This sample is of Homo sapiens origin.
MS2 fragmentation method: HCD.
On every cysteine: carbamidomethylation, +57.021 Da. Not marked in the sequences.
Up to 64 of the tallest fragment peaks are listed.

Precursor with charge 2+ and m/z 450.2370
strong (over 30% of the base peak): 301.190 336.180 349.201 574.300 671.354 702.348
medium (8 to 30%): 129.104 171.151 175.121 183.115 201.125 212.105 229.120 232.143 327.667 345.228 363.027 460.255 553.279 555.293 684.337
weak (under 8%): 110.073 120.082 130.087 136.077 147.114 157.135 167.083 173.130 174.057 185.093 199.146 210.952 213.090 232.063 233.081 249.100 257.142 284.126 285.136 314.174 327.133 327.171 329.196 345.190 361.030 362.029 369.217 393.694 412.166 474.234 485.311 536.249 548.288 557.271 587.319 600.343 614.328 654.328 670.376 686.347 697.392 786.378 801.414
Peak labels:
y(1)	175.121
internal DP-CO	185.093
a(2)	201.125
internal PN	212.105
internal DP	213.090
b(2)	229.120
y(2)	232.143
internal DPN	327.133
y(6)-H2O++	327.171
y(6)-NH3++	327.667
y(6)++	336.180
y(3)	345.228
y(7)++	393.694
y(4)	460.255
y(5)-NH3	557.271
y(5)	574.300
y(6)-NH3	654.328
y(6)	671.354
y(7)	786.378
Best hit: LDPNDLGR
P(correct): 99%
Theoretical neutral mass: 898.4508 Da
Precursor mass error: +9.6 ppm
Protein match: Rab11 family-interacting protein 4 (RAB11FIP4, Q86YS3)